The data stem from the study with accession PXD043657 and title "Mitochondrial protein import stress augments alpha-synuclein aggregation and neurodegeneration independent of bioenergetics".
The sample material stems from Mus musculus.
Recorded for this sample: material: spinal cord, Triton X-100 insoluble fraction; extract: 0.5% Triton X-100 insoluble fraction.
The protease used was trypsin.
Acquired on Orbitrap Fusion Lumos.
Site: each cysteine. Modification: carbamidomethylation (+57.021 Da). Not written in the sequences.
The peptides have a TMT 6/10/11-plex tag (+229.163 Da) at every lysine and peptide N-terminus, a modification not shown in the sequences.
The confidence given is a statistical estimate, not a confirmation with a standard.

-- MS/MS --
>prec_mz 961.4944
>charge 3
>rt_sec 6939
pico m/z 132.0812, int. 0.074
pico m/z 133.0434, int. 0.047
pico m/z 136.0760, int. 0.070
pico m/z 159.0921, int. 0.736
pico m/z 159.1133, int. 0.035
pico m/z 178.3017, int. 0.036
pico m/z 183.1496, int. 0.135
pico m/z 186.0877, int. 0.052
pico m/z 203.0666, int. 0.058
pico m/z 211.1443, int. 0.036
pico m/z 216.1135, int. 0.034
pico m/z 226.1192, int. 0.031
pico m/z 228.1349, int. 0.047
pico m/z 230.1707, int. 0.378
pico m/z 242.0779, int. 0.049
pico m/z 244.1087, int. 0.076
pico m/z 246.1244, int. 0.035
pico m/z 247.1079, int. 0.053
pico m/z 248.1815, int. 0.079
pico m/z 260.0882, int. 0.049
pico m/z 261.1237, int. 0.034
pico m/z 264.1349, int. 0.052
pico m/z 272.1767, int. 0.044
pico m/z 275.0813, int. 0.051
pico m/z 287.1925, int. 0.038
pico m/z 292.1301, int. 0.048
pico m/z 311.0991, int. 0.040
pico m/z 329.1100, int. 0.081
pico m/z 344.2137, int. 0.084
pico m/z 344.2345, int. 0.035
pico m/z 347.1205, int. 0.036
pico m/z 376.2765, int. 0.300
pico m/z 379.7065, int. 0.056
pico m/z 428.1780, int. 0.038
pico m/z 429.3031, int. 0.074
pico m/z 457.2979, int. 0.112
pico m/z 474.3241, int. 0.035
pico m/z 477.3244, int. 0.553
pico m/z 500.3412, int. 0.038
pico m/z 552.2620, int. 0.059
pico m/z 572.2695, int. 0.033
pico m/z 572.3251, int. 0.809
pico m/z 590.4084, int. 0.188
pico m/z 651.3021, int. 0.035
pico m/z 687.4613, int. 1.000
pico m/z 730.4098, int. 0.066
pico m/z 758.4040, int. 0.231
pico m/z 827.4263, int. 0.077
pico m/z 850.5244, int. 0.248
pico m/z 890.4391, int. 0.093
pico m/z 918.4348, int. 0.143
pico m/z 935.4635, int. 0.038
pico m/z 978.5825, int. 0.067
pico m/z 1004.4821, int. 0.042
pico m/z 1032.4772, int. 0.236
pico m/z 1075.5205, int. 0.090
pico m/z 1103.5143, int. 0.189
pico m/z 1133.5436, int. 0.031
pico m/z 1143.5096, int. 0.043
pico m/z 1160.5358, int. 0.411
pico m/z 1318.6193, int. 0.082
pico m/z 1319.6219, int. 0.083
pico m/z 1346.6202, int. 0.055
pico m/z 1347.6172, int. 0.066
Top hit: GGLDWCNAGWLSDGSVQYPITK (0.99)
Molecular formula: C124[13C]8H198N30[15N]2O38S | Share of listed intensity explained: 89% | From protein: Hyaluronan and proteoglycan link protein 1 (Hapln1, Q9QUP5) | Location: 202-223
Matched peaks: 133.04 is imm C(cam), 136.08 is imm Y, 159.09 is imm W, 183.15 is internal PI-CO, 186.09 is internal NA, 203.07 is internal SD, 211.14 is internal PI, 216.11 is internal GW-CO, 228.13 is internal VQ, 230.17 is intact tag, 242.08 is internal SDG-H2O, 244.11 is internal GW, 260.09 is internal SDG, 261.12 is internal YP, 264.13 is internal QY-CO, 275.08 is internal CN, 287.19 is b_1, 292.13 is internal QY, 344.21 is b_2, 344.23 is y_4^2, 347.12 is internal WC, 376.28 is y_1, 429.30 is a_3, 457.30 is b_3, 477.32 is y_2, 572.33 is b_4, 590.41 is y_3, 687.46 is y_4, 730.41 is a_5, 758.40 is b_5, 850.52 is y_5, 890.44 is a_6, 918.43 is b_6, 978.58 is y_6, 1004.48 is a_7, 1032.48 is b_7, 1075.52 is a_8, 1103.51 is b_8, 1143.51 is b_9-NH3, 1160.54 is b_9, 1318.62 is a_10, 1319.62 is a_10 iso1, 1346.62 is b_10, 1347.62 is b_10 iso1